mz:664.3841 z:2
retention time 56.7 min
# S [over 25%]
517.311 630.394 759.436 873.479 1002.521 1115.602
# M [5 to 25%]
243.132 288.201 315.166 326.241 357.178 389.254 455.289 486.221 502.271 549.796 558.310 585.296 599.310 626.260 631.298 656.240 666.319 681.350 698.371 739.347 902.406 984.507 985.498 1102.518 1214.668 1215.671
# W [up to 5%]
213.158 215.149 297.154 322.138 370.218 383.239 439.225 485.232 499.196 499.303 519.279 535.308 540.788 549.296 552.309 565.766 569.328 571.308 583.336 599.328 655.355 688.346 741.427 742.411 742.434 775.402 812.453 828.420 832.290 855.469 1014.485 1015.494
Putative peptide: IVIENELQTLR, very strong
Modifications: none; Molecular formula: C58H102N16O19; Error: +2.2 ppm; Bond coverage: 9 of 10; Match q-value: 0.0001; Order not fixed by the main ion series: L10-R11
Labelled peaks:
1115.602 y9
1002.521 y8
873.479 y7
630.394 y5
759.436 y6
517.311 y4
389.254 y3
558.310 y9++
549.796 y9-NH3++
984.507 y8-H2O
985.498 y8-NH3
486.221 int IENE
357.178 int IEN
243.132 int IE
1215.671 y10 13C
455.289 b4
698.371 b6
681.350 b6-NH3
1214.668 y10
326.241 b3
288.201 y2
213.158 b2
549.296 y9-H2O++
552.309 b5-NH3
569.328 b5
855.469 y7-H2O
599.328 y10-NH3++
499.303 y4-H2O
741.427 y6-H2O
742.411 y6-NH3
485.232 int NELQ

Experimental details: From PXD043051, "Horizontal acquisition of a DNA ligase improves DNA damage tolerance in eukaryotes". Material from Adineta vaga was analysed. Cleaved with trypsin. The experiment used timsTOF Pro as its mass spectrometer.